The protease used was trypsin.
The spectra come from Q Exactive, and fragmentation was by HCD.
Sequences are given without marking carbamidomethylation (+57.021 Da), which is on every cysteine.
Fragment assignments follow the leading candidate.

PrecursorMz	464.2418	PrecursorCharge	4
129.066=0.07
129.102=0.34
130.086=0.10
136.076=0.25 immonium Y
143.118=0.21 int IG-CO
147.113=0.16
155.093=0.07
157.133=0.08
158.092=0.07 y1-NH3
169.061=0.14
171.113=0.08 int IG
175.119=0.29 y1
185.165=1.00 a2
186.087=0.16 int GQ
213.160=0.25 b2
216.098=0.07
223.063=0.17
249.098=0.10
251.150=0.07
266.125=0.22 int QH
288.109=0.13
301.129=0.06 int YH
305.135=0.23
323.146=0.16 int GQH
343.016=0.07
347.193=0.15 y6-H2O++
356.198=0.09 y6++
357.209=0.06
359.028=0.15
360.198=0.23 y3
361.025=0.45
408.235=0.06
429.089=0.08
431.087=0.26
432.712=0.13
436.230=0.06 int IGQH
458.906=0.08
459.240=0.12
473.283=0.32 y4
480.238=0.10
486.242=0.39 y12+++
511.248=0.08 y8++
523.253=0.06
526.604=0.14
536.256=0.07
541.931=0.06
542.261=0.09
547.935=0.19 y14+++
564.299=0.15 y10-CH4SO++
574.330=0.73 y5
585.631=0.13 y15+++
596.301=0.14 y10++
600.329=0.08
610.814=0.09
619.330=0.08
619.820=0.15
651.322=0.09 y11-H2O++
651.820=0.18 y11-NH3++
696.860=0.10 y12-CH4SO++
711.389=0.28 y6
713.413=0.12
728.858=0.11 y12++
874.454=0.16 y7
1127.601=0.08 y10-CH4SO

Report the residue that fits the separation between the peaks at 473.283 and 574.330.
Observed difference: 101.047. Matching residue: threonine (T). Residue mass: 101.048.

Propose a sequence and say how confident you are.
VIGQHQGLM(ox)YHTLGQR
Probability: 99%

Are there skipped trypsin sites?
None were missed.

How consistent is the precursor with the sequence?
Error in ppm: +0.8 (calculated m/z 464.2414).

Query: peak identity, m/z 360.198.
m/z 360.198 = y3; the last 3 residues (GQR), charge 1+.

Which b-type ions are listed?
b2.